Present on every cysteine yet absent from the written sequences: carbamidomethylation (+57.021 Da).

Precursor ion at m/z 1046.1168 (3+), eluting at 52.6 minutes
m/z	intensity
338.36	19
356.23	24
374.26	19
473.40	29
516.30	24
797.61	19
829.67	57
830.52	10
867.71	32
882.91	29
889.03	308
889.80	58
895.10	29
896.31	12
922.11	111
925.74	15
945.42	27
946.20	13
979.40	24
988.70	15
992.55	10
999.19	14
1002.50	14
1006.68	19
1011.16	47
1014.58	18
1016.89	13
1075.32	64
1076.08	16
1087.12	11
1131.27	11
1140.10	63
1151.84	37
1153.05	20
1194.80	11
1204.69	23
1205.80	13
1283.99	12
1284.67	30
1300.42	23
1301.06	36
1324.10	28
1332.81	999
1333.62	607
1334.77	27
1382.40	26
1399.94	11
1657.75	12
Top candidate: [Acetyl]-TTEVPCEEGAMTMPEETM[Oxidation]ESHLYHLR (prob. 85%); alternatively none of these (prob. 15%)
Precursor mass error: -0.3 ppm
Intensity explained: 56%
Bond coverage: 7 of 25
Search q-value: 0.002
Protein's organism: Trypanosoma cruzi
Residues whose order the peaks leave open: T1-E3, P5-E8, G9-A10, P14-R26
Assigned peaks: 1657.75 y13, 829.67 y13(2+), 895.10 y14(2+), 945.42 y15(2+), 1011.16 y16(2+), 1075.32 y18(2+), 1332.81 y22(2+), 889.03 y22(3+), 1382.40 y23(2+), 922.11 y23(3+), 473.40 b4, 356.23 b3-H2O

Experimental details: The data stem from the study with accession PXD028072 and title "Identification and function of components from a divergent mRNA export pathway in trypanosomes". Organism of origin: Trypanosoma cruzi Dm28c. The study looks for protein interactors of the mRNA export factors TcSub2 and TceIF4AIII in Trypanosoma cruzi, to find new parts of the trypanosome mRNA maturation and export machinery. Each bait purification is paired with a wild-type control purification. The sample: strain: Dm28c; treatment: pull-down bait TcSub2. Digestion was done with trypsin. The mass spectrometer was LTQ Orbitrap XL ETD. Fragment m/z values are accurate only to about 0.5.